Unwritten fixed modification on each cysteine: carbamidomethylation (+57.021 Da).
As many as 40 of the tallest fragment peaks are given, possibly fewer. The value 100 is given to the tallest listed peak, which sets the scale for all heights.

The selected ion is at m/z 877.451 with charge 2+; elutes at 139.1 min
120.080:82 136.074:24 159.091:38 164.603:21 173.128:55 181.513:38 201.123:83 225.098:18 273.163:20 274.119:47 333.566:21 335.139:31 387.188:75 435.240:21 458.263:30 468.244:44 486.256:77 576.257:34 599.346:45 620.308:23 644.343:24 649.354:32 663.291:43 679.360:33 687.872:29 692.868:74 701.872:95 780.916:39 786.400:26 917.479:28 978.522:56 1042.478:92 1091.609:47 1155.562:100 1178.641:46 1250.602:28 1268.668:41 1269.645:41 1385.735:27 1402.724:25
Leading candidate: SLADVIIHEISHSWF
Estimated confidence: confident, 99%
Also possible: n/a
PTMs: none
Monoisotopic mass: 1752.8835 Da
Bonds covered: 9 of 14
Protein: Aminopeptidase B (RNPEP, Q9H4A4)
Protein's organism: Homo sapiens
Observed mass: 1752.887 Da
Matched peaks: 120.080 imm. F, 159.091 imm. W, 173.128 a2, 201.123 b2, 225.098 int SH, 274.119 int SW, 387.188 b4, 458.263 a5, 468.244 b5-18, 486.256 b5, 576.257 y4, 599.346 b6, 649.354 b12-18^2+, 663.291 y5, 692.868 b13-18^2+, 701.872 b13^2+, 978.522 b9, 1042.478 y8, 1091.609 b10, 1155.562 y9, 1178.641 b11, 1402.724 b13

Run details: Species of origin: Homo sapiens. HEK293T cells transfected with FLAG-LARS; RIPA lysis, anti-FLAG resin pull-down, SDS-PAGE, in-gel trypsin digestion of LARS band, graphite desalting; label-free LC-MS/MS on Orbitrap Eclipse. Experimental condition: strain: HEK293T; material: cells; genotype: overexpression of FLAG-tagged LARS; extract: anti-FLAG affinity purification, in-gel digest of LARS band. The peptides result from digestion with trypsin. Measured on Orbitrap Eclipse.